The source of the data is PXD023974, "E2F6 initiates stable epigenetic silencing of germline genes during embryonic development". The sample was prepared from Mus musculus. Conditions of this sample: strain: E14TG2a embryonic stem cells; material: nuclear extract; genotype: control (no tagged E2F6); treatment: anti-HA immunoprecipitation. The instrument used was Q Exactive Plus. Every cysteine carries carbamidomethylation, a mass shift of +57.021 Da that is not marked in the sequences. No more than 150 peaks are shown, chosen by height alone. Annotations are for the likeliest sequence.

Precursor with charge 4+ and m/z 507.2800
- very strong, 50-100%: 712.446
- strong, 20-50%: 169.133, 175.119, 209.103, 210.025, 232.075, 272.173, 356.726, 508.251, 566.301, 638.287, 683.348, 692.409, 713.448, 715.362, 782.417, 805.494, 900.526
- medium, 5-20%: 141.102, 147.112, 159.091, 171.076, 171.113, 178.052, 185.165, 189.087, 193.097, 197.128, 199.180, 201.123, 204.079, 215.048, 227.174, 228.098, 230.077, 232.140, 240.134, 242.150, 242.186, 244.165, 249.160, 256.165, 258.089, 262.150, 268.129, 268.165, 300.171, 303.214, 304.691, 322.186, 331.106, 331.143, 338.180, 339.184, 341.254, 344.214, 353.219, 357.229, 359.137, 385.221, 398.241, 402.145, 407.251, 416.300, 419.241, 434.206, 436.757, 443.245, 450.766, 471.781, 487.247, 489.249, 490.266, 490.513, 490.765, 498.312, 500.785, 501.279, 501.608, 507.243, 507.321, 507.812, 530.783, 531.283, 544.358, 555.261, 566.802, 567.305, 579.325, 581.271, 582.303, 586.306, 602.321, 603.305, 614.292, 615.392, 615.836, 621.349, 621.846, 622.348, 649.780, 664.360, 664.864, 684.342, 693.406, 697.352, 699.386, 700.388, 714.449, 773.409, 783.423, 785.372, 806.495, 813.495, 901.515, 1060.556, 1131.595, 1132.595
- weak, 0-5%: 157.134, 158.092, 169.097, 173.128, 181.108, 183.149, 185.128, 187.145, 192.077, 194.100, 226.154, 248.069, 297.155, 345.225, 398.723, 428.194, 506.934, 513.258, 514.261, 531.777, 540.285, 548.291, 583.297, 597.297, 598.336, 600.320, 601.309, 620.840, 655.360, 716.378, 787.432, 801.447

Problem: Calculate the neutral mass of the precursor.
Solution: A neutral mass of 2025.091 Da follows from (m/z − 1.00728) × 4.

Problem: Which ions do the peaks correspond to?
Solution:
712.446 y6
900.526 y8
175.119 y1
356.726 y6^2
713.448 y6 M+1
566.301 y10^2
530.783 y9^2
699.386 b6
1131.595 y10
664.360 y12^2
566.802 y10^2 M+1
813.495 y7
242.186 b2
544.358 y4
615.392 y5
531.283 y9^2 M+1
664.864 y12^2 M+1
357.229 y6^2 M+1
1060.556 y9
901.515 y8 M+1
359.137 int(PCT)
341.254 b3
268.165 int(PVA)
416.300 y3
443.245 y12^3
697.352 b13-H2O^2
1132.595 y10 M+1
407.251 y7^2
303.214 y2
567.305 y10^2 M+2
450.766 y8^2
700.388 b6 M+1
331.143 int(VAC)
555.261 int(PCTPV)
714.449 y6 M+2
615.836 y11^2
531.777 y9^2 M+2
598.336 b5
297.155 int(PAQ)
398.723 b7^2
428.194 int(PVAC)
655.360 y12-H2O^2
158.092 y1-NH3

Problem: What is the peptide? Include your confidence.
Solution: {"LKVPCTPVACSTPAQLKR": "99%"}

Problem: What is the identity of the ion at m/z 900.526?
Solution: m/z 900.526 is labelled y8, which refers to the last 8 residues (STPAQLKR), charge 1+.